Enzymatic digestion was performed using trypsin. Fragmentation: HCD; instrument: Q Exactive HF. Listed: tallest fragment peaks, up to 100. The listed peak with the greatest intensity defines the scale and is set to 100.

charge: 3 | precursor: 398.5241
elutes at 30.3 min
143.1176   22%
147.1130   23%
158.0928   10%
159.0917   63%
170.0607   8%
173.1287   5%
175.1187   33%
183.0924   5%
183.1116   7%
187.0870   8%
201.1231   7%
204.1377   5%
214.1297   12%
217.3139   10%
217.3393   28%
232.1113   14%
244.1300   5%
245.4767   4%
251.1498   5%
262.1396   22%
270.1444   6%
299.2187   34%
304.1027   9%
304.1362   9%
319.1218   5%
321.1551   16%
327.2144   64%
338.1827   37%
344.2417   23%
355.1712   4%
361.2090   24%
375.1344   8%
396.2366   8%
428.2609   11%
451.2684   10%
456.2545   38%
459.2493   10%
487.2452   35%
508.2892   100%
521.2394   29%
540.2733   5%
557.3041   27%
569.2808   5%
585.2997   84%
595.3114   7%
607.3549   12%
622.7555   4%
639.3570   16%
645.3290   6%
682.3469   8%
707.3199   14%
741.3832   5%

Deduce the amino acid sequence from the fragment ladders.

The 3+ precursor ion, m/z 398.5241, has neutral mass 1192.550 Da.

The y-ion series, read from the C-terminus, with a start of 19.018 (water plus a proton):
y1 147.1130: +128.0952 = K
y2 262.1396: +115.0266 = D
y3 361.2090: +99.0694 = V
y4 521.2394: +160.0304 = C(+57.02)
y5 707.3199: +186.0805 = W
Taking the last y ion from MH+ leaves 486.24 = a gap of unknown composition

The b series is read from the N-terminus and starts from a proton (1.007):
b2 214.1297: +213.1224 = possibly G + R, or N + V (order not shown)
b3 327.2144: +113.0847 = L/I
b4 487.2452: +160.0308 = C(+57.02)

Sequence with mass gaps: (213.1224 Da)LC(cam)WC(cam)VDK. Leu and Ile weigh the same, so both are written L.

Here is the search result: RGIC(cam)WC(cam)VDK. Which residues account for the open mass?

The gap of 213.1224 is RG, calculated 213.123.
Total: 1192.548 Da calculated, 1192.550 Da from the precursor.

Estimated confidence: near certain, 99%
Fragment ions: {"y(1)+": 147.1130, "immonium W": 159.0917, "b(2)+": 214.1297, "y(2)-H2O+": 244.1300, "y(2)+": 262.1396, "a(3)+": 299.2187, "b(3)+": 327.2144, "y(3)+": 361.2090, "int(C(cam)VD)": 375.1344, "a(4)+": 459.2493, "b(4)+": 487.2452, "y(4)+": 521.2394, "y(5)+": 707.3199}